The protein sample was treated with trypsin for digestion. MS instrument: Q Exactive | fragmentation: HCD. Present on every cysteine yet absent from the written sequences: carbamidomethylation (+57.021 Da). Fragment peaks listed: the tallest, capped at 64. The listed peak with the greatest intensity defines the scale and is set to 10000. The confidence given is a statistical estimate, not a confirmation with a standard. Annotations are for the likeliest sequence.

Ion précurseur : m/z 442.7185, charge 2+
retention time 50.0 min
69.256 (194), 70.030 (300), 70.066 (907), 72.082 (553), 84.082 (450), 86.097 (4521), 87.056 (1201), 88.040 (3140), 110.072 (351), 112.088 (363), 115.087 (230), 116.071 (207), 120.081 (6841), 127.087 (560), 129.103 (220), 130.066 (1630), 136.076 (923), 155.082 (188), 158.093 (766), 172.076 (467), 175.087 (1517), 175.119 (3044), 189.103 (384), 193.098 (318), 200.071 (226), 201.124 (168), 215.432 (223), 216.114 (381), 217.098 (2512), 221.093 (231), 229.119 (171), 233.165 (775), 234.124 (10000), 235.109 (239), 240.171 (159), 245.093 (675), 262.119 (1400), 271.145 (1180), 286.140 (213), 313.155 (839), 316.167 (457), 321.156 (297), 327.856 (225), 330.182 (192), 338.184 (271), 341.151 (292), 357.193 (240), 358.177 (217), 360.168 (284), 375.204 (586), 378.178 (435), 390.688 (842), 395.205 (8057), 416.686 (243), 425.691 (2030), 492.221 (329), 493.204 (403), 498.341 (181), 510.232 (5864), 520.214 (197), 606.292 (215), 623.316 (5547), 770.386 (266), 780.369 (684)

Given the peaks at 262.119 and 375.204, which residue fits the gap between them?
Subtraction gives 113.085, which matches the residue mass of leucine or isoleucine (L/I) (113.084).

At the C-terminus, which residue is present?
The residue is arginine (R).

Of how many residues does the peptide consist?
Residue count: 7.

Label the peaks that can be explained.
y1 = 175.119 | y2 = 338.184 | y3 = 395.205 | y4 = 510.232 | y5 = 623.316 | y6 = 770.386 | b2 = 262.119 | b3 = 375.204 | y1-NH3 = 158.093 | y2-NH3 = 321.156 | y3-NH3 = 378.178 | y4-H2O = 492.221 | y4-NH3 = 493.204 | y5-NH3 = 606.292 | b2-NH3 = 245.093 | b3-H2O = 357.193 | b3-NH3 = 358.177 | a1 = 87.056 | a2 = 234.124 | internal GY-CO = 193.098 | internal LD-CO = 201.124 | internal GY = 221.093 | internal LD = 229.119 | internal LDG = 286.140 | imm(L/I) = 86.097 | imm(D) = 88.040 | imm(R-NH3) = 112.088 | imm(F) = 120.081 | imm(Y) = 136.076

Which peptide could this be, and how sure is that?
{"NFLDGYR": "firm"}

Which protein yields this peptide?
UvrABC system protein A (uvrA, A0A2L1C8I6), residues 313 to 319; number of other genes with the same peptide: 1.

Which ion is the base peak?
The signal at m/z 234.124 is annotated a2: the first 2 residues (NF), charge 1+, minus CO.

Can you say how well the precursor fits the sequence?
Taking 442.7167 as the calculated m/z, the error equals +4.1 ppm.

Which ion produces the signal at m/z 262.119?
That peak, m/z 262.119, is b2: the first 2 residues (NF), charge 1+.